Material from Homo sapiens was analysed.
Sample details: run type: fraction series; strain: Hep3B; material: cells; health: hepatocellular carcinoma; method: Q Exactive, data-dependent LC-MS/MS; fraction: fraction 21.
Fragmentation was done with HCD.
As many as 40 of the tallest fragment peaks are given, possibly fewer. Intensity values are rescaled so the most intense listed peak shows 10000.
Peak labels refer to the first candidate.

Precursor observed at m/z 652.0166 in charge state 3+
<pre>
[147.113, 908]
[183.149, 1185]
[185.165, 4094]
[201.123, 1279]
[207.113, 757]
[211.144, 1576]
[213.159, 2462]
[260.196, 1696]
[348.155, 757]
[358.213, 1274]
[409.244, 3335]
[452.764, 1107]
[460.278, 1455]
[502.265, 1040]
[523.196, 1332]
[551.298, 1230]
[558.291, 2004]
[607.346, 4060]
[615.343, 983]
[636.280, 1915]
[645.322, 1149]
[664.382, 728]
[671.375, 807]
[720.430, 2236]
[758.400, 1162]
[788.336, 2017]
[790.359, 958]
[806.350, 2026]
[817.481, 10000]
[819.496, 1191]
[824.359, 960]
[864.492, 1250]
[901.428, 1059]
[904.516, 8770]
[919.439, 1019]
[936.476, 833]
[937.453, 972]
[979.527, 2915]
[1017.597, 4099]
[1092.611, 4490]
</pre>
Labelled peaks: 147.11 is y1, 183.15 is int. PL-CO, 201.12 is int. LS, 207.11 is a2, 211.14 is int. PL, 260.20 is y2, 348.16 is int. FAE, 358.21 is int. PLF, 409.24 is y7 2+, 452.76 is y8 2+, 460.28 is y4, 523.20 is b4, 558.29 is int. PLFAE, 607.35 is y5, 636.28 is b5, 671.38 is int. PLFAEL, 720.43 is y6, 806.35 is b7-H2O, 817.48 is y7, 824.36 is b7, 904.52 is y8, 919.44 is b8-H2O, 937.45 is b8, 1017.60 is y9
Proposed peptide: FSQC[Carbamidomethyl]LSTIISPLFAELK - secure, 99%
Bond coverage: 11 of 16
Protein match: Serine/threonine-protein kinase 24 (STK24, Q9Y6E0)
Residues: 372-388
Precursor neutral mass: 1953.028 Da
Order not fixed by the main ion series: F1-C4, S6-T7, A14-E15